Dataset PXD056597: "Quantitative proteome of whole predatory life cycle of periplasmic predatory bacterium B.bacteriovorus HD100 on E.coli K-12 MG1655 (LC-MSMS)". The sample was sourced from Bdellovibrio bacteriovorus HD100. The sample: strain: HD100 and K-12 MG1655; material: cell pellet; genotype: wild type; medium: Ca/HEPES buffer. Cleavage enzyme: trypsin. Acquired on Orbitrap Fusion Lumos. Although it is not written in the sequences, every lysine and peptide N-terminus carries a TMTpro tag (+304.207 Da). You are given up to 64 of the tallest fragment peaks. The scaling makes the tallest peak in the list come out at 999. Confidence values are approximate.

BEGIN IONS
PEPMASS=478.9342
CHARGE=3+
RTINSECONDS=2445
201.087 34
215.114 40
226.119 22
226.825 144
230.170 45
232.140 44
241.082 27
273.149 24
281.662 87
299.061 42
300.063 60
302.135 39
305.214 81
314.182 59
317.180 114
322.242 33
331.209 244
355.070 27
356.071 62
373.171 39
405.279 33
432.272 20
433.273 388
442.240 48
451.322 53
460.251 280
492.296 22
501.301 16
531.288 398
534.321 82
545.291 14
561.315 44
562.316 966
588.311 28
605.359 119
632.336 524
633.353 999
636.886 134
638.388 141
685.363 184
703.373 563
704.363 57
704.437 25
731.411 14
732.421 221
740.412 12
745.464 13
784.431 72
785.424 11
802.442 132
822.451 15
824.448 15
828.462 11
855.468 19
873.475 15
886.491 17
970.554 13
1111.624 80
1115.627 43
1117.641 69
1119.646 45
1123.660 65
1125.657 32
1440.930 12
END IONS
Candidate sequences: {"QEAVATAEVGR": "99%"}
PTMs: only the fixed ones; Calculated monoisotopic mass: 1433.7799 Da; Error: +0.6 ppm; Share of listed intensity explained: 77%; Backbone bonds with an ion: 9 of 10; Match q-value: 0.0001; Protein match: Uncharacterized protein (Bd1797, Q6MM47); Residues: 161-171; Taxon: Bdellovibrio bacteriovorus
Fragment annotation: 232.140: y2 | 331.209: y3 | 460.251: y4 | 531.288: y5 | 632.336: y6 | 703.373: y7 | 802.442: y8 | 873.475: y9 | 433.273: b1 | 562.316: b2 | 633.353: b3 | 732.421: b4 | 215.114: y2-NH3 | 314.182: y3-NH3 | 442.240: y4-H2O | 685.363: y7-H2O | 784.431: y8-H2O | 855.468: y9-H2O | 545.291: b2-NH3 | 886.491: b6-H2O | 405.279: a1 | 534.321: a2 | 605.359: a3 | 201.087: EA internal | 302.135: TAE internal | 373.171: ATAE internal | 305.214: cleaved tag